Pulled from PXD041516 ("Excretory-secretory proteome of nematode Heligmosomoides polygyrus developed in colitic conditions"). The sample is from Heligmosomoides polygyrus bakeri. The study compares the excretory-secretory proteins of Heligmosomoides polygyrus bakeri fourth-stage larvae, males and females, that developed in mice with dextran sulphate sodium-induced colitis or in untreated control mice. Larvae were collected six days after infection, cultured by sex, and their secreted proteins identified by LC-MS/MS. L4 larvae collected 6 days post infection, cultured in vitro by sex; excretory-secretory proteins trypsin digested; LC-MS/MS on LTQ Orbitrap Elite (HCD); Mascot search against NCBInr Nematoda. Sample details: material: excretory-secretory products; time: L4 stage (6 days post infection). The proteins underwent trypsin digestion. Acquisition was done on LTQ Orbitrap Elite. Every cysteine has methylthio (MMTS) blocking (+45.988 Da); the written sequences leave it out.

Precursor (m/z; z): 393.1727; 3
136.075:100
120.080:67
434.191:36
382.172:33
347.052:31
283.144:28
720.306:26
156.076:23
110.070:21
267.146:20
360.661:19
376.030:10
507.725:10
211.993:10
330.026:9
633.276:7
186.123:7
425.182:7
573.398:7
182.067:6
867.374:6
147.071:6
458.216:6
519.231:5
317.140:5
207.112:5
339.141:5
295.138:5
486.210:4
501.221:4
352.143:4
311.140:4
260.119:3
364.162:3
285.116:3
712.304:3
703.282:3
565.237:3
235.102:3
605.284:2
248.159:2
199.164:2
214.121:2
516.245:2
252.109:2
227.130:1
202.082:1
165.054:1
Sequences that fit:
1. YFFSNHPEH: 99%
Modifications: none
Molecular formula: C56H68N14O15
Monoisotopic mass: 1176.4989 Da
Precursor error: -2.2 ppm
Matched intensity: 75%
Cleavages seen: 8 of 8
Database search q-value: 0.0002
Taxon: Heligmosomoides polygyrus
Precursor neutral mass: 1176.496 Da
Cleavage: one end was not made by the enzyme
Stretches of unproven order: none
Ion assignments:
136.075:100 <immonium Y>
120.080:67 <immonium F>
434.191:36 <y7^2+>
382.172:33 <y3>
347.052:31 <none>
283.144:28 <a2>
720.306:26 <y6>
156.076:23 <y1>
110.070:21 <immonium H>
267.146:20 <none>
360.661:19 <y6^2+>
376.030:10 <none>
507.725:10 <y8^2+>
211.993:10 <none>
330.026:9 <none>
633.276:7 <y5>
186.123:7 <none>
425.182:7 <y7-H2O^2+>
573.398:7 <none>
182.067:6 <none>
867.374:6 <y7>
147.071:6 <none>
458.216:6 <none>
519.231:5 <y4>
317.140:5 <y5^2+>
207.112:5 <none>
339.141:5 <internal SNH>
295.138:5 <none>
486.210:4 <internal FSNH>
501.221:4 <y4-H2O>
352.143:4 <y6-NH3^2+>
311.140:4 <b2>
260.119:3 <y4^2+>
364.162:3 <y3-H2O>
285.116:3 <y2>
712.304:3 <none>
703.282:3 <y6-NH3>
565.237:3 <none>
235.102:3 <none>
605.284:2 <none>
248.159:2 <none>
199.164:2 <none>
214.121:2 <none>
516.245:2 <none>
252.109:2 <internal NH>
227.130:1 <none>
202.082:1 <internal SN>
165.054:1 <none>